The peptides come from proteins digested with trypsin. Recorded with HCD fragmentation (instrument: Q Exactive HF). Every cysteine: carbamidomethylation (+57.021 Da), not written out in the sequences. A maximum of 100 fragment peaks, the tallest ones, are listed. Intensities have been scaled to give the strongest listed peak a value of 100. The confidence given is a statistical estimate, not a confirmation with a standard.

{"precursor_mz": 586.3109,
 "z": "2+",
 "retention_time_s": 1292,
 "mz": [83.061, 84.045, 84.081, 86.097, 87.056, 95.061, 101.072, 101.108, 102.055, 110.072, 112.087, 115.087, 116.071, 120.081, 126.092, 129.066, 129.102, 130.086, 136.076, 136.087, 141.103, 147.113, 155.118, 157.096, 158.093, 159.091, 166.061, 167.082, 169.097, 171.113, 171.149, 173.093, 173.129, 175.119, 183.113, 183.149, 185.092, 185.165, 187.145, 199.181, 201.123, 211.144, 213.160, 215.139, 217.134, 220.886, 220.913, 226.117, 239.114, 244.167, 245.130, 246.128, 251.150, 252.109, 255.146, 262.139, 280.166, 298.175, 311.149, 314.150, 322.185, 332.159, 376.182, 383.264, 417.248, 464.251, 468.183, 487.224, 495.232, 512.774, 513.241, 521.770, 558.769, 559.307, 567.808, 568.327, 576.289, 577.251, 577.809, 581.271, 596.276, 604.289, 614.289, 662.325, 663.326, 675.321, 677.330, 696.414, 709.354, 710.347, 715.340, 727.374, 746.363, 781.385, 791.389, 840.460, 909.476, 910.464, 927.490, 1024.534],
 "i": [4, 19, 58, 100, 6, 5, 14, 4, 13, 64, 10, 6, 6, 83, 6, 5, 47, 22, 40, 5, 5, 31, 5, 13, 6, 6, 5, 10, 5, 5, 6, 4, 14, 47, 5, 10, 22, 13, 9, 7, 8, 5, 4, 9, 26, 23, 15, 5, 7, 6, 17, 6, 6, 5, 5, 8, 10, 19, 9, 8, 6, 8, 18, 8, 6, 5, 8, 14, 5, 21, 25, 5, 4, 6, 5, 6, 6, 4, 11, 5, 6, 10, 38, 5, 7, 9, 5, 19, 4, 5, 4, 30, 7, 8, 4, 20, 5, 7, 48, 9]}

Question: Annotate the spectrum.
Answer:
147.113 → y1 +K
262.139 → y2 +D
376.182 → y3 +N
513.241 → y4 +H
614.289 → y5 +T
727.374 → y6 +I
840.460 → y7 +L
927.490 → y8 +S
464.251 → y8++
1024.534 → y9 +P
512.774 → y9++
245.130 → b2 +FP
332.159 → b3 +S
129.102 → y1-H2O
130.086 → y1-NH3
495.232 → y4-H2O
596.276 → y5-H2O
710.347 → y6-NH3
909.476 → y8-H2O
314.150 → b3-H2O
217.134 → a2
157.096 → PS-CO internal
167.082 → PS-H2O internal
173.129 → SL-CO internal
183.113 → SL-H2O internal
185.092 → PS internal
187.145 → IT-CO internal
201.123 → SL internal
215.139 → IT internal
239.114 → TH internal
252.109 → HN internal
280.166 → PSL-H2O internal
298.175 → PSL internal
468.183 → THND internal
84.081 → K-NH3 immonium
86.097 → L/I immonium
87.056 → N immonium
101.108 → K immonium
110.072 → H immonium
120.081 → F immonium

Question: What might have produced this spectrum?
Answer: FPSLITHNDK
ID confidence: firm